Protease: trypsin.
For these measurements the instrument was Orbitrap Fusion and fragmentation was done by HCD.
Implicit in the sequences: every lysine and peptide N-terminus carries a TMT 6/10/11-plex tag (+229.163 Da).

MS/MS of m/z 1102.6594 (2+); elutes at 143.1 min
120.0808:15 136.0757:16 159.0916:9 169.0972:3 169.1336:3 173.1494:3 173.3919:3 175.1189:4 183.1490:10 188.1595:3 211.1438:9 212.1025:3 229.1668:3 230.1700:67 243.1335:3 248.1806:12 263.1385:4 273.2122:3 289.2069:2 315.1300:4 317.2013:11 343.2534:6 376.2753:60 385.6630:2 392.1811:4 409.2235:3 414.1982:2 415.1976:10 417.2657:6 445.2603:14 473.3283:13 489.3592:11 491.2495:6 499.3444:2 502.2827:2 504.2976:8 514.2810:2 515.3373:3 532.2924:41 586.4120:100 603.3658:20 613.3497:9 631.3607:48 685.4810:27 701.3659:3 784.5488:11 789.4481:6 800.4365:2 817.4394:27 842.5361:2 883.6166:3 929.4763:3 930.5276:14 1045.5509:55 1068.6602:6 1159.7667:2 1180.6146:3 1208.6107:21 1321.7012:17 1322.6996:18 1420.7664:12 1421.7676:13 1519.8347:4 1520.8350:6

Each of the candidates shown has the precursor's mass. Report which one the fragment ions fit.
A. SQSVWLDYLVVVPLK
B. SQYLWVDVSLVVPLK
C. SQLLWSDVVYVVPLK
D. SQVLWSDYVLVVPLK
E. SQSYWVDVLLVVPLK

A, that is, SQSVWLDYLVVVPLK. b and y ions with a match: 18 for A, 9 for B, 9 for C, 13 for D and 10 for E.

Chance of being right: 0.99
Ions assigned: 376.2753: y_1, 489.3592: y_2, 586.4120: y_3, 685.4810: y_4, 784.5488: y_5, 883.6166: y_6, 1159.7667: y_8, 317.2013: b_1, 445.2603: b_2, 532.2924: b_3, 631.3607: b_4, 817.4394: b_5, 930.5276: b_6, 1045.5509: b_7, 1208.6107: b_8, 1321.7012: b_9, 1420.7664: b_10, 1519.8347: b_11, 514.2810: b_3-H2O, 613.3497: b_4-H2O, 289.2069: a_1, 417.2657: a_2, 504.2976: a_3, 603.3658: a_4, 789.4481: a_5, 1180.6146: a_8, 183.1490: internal-PL-CO, 211.1438: internal-PL, 392.1811: internal-LDY, 415.1976: internal-WLD, 491.2495: internal-DYLV, 136.0757: imm Y, 159.0916: imm W, 230.1700: cleaved tag, 1322.6996: b_9 13C, 1421.7676: b_10 13C, 1520.8350: b_11 13C